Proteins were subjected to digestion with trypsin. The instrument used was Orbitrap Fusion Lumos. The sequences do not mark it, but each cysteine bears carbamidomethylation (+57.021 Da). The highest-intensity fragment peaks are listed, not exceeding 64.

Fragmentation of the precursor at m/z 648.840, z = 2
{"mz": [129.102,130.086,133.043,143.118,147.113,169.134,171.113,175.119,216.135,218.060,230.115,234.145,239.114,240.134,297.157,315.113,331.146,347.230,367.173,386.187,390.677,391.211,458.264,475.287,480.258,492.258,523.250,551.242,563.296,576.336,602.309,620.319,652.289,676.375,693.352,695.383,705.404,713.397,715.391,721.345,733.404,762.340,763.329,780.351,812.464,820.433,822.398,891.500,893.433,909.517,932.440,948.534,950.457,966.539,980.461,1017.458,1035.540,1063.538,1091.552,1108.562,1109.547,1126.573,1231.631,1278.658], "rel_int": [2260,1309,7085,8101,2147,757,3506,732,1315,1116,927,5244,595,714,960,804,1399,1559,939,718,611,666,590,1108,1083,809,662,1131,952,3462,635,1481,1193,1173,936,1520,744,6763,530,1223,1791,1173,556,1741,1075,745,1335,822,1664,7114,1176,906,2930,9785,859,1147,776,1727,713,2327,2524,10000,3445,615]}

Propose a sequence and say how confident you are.
GLCGPVHTQISK
Reliability: 99%

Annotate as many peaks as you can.
- 129.102: y1-H2O
- 130.086: y1-NH3
- 133.043: immonium C(cam)
- 143.118: a2
- 147.113: y1
- 171.113: b2
- 216.135: y2-H2O
- 218.060: int CG
- 230.115: int TQ
- 234.145: y2
- 239.114: int HT
- 315.113: int CGP
- 331.146: b3
- 347.230: y3
- 367.173: int HTQ
- 391.211: int GPVH
- 458.264: y4-NH3
- 475.287: y4
- 480.258: int HTQI
- 563.296: int PVHTQ
- 576.336: y5
- 676.375: int PVHTQI
- 693.352: a7
- 695.383: y6-H2O
- 713.397: y6
- 721.345: b7
- 812.464: y7
- 822.398: b8
- 891.500: y8-H2O
- 909.517: y8
- 932.440: b9-H2O
- 948.534: y9-H2O
- 950.457: b9
- 966.539: y9
- 1035.540: a10
- 1063.538: b10
- 1108.562: y10-H2O
- 1109.547: y10-NH3
- 1126.573: y10